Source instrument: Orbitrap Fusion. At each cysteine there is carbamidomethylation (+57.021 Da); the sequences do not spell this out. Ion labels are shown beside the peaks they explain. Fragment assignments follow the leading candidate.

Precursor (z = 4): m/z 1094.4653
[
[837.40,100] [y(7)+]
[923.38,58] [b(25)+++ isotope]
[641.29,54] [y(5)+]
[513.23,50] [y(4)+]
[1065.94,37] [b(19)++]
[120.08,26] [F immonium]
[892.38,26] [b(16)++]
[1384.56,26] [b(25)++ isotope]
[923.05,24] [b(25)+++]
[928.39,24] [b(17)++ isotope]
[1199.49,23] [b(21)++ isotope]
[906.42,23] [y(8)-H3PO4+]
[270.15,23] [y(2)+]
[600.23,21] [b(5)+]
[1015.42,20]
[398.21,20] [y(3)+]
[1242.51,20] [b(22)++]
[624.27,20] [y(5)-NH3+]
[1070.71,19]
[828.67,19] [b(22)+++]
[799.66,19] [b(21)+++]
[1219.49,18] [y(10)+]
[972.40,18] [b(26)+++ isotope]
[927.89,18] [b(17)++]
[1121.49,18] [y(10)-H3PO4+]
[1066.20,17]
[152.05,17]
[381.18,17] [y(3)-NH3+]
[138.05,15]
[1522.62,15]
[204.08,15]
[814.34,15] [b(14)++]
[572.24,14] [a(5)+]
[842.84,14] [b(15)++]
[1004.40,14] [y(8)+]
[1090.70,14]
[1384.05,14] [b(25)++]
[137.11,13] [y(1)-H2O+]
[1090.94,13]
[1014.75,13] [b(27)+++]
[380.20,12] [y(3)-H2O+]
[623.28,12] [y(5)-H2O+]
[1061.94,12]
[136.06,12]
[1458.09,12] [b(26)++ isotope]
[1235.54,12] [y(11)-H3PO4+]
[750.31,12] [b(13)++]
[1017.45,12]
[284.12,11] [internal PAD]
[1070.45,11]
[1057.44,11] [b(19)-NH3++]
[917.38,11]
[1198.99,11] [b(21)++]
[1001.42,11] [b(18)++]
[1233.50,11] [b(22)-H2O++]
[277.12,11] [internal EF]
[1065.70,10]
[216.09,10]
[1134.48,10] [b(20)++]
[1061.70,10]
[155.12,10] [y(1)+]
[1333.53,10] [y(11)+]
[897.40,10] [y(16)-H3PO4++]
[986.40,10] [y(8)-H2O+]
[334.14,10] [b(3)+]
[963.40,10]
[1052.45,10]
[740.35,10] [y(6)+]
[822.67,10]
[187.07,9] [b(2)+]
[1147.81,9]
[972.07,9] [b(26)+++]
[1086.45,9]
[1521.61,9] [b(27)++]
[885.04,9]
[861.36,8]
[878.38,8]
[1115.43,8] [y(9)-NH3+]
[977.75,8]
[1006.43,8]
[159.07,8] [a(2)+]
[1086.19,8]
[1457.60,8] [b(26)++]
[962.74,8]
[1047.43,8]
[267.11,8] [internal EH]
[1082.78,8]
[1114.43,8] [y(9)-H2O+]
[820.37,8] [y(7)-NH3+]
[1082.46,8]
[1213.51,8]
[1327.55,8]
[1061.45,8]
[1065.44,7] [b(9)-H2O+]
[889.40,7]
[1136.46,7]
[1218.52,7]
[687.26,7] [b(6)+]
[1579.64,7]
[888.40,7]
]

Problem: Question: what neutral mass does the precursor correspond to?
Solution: Neutral mass = 4 × (m/z − 1.00728) = 4373.832 Da.

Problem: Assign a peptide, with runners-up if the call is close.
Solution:
- GEFEHSETR(+10.01)EGETQGVAFEHESPADFQNSQS(+79.97)PVQDQDK(+8.01) (prob. 0.99)

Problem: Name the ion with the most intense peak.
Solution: Ion: y(7)+. m/z: 837.40. Corresponds to the last 7 residues (PVQDQDK), charge 1+.

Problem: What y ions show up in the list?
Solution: y1, y2, y3, y4, y5, y6, y7, y8, y10 and y11.

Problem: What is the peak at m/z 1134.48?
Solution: The peak at m/z 1134.48 belongs to b(20)++, i.e. the first 20 residues (GEFEHSETREGETQGVAFEH), charge 2+.